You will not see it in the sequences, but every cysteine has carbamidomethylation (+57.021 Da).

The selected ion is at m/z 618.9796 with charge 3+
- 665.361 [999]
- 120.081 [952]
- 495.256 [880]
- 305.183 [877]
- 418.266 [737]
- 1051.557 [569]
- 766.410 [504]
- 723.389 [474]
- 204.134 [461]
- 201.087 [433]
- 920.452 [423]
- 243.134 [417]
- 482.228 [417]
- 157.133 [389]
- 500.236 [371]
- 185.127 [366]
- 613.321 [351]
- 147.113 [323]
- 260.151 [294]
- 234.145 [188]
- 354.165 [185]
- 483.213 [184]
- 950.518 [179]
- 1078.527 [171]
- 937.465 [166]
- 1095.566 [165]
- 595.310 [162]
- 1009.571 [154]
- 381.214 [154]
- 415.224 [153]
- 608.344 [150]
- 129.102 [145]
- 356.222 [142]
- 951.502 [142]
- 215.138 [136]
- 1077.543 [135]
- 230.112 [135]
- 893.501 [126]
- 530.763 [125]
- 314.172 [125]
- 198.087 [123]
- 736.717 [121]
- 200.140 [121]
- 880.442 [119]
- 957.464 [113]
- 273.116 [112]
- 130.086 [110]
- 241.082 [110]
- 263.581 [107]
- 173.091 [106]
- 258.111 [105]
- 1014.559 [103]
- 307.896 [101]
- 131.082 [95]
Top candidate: QELELFGTGNTGINFSK
Reliability: firm, 99%
Lower-ranked matches: none in contention
Precursor mass error: +0.6 ppm | Bonds covered: 10 of 16 | Precursor neutral mass: 1853.917 Da | Stretches of unproven order: Q1-E2, L3-E4, F6-N10
Assigned peaks:
m/z 147.113: y1
m/z 234.145: y2
m/z 381.214: y3
m/z 495.256: y4
m/z 608.344: y5
m/z 665.361: y6
m/z 766.410: y7
m/z 258.111: b2
m/z 500.236: b4
m/z 613.321: b5
m/z 129.102: y1-H2O
m/z 130.086: y1-NH3
m/z 920.452: y9-NH3
m/z 241.082: b2-NH3
m/z 354.165: b3-NH3
m/z 482.228: b4-H2O
m/z 483.213: b4-NH3
m/z 595.310: b5-H2O
m/z 957.464: b9-H2O
m/z 230.112: a2
m/z 215.138: internal-EL-CO
m/z 243.134: internal-EL
m/z 120.081: Imm-F

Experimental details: The study's record names Spodoptera frugiperda and Trichoplusia ni. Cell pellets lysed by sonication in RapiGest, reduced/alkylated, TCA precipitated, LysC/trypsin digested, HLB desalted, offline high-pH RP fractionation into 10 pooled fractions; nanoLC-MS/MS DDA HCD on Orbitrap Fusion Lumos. Protein digestion was performed with trypsin. Peaks come from MaxQuant's processed lists, in which most multiply charged fragments are given as 1+.